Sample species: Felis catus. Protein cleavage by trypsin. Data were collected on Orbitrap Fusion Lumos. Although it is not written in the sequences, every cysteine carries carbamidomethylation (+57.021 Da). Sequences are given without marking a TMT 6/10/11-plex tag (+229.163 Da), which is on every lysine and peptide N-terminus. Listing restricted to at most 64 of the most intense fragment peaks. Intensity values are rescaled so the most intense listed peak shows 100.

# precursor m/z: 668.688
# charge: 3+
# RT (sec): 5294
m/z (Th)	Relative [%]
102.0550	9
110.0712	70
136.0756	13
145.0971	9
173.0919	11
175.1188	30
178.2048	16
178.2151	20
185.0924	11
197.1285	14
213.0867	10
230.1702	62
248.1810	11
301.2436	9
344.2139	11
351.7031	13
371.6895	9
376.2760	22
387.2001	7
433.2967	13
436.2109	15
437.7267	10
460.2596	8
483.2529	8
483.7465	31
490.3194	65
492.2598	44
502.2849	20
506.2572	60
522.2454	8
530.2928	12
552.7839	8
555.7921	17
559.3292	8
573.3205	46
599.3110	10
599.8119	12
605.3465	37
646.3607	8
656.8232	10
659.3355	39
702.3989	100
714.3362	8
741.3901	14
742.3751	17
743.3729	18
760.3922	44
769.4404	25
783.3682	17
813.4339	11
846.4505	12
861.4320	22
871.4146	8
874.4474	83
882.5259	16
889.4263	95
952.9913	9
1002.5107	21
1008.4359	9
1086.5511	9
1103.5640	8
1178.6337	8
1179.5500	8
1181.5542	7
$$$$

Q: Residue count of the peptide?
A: Length: 14 residues.

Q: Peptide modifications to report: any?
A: Nope.

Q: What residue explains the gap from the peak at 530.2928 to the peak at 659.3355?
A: For a gap of 129.0427, the match is glutamate (E), with residue mass 129.0426.

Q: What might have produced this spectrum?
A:
1) NWETEITAQPDGGK (confident)

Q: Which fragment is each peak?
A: 102.0550 = immonium E, 230.1702 = intact tag, 344.2139 = b1, 351.7031 = y5++, 376.2760 = y1, 433.2967 = y2, 490.3194 = y3, 492.2598 = y12+++, 530.2928 = b2, 605.3465 = y4, 659.3355 = b3, 702.3989 = y5, 742.3751 = b4-H2O, 813.4339 = y6-NH3, 861.4320 = a5, 871.4146 = b5-H2O, 889.4263 = b5, 1002.5107 = b6, 1103.5640 = b7